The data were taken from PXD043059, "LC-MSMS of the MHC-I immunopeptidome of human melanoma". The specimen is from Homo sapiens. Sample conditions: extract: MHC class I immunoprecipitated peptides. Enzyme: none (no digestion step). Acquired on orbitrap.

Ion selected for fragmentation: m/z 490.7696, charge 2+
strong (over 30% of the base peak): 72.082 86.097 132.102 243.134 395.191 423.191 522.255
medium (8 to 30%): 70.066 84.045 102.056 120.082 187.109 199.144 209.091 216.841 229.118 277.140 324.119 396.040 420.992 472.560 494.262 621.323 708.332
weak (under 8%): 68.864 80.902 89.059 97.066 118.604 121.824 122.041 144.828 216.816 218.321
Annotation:
132.102	y1 +L
209.091	b2 +(pyro)-QP
324.119	b3 +D
423.191	b4 +V
522.255	b5 +V
621.323	b6 +V
243.134	y2-H2O
84.045	a1
395.191	a4
494.262	a5
199.144	internal VV
229.118	internal VE
70.066	immonium P
72.082	immonium V
86.097	immonium L/I
102.056	immonium E
Best match: (pyro)-QPDVVVVEL
Match probability: 99%
Calculated mass: 979.5226 Da | Error: +2.1 ppm | Matched intensity: 76% | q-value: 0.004 | Protein match: TraB domain-containing protein (TRABD, Q9H4I3) | Organism: Homo sapiens | Observed mass: 979.525 Da